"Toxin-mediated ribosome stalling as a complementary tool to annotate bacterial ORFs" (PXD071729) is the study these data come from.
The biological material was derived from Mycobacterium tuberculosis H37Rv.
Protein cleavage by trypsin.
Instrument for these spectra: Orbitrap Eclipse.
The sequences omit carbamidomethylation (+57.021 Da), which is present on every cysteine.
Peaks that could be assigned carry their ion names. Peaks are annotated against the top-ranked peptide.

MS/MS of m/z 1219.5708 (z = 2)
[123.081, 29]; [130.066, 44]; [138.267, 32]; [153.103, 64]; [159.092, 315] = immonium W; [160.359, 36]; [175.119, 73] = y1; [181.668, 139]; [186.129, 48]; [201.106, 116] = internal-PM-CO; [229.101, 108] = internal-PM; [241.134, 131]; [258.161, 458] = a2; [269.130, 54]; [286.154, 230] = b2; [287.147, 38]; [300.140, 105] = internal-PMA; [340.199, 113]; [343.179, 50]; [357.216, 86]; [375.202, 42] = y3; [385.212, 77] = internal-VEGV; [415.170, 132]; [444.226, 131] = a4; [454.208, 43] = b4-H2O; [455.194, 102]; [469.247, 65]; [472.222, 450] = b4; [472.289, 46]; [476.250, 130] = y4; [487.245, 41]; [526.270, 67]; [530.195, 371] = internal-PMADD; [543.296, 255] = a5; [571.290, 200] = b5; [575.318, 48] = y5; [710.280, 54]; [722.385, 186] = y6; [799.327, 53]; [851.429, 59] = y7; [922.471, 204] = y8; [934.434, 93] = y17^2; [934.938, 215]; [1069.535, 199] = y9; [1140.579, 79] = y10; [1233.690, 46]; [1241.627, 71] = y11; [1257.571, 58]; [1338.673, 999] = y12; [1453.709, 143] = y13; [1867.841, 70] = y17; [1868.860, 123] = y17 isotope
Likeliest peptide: WVEGVPMADDPTAFAEFVTAER
Confidence: secure
Mods: none; Elemental formula: C110H160N26O35S; Monoisotopic mass: 2437.1260 Da; Precursor error: +0.4 ppm; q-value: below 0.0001; Protein match: Putative S-adenosyl-L-methionine-dependent methyltransferase Rv0146 (Rv0146, P9WFJ3); Location: 288-309; Precursor neutral mass: 2437.127 Da; Stretches of unproven order: W1-V2, E3-G4, P6-D9, A20-E21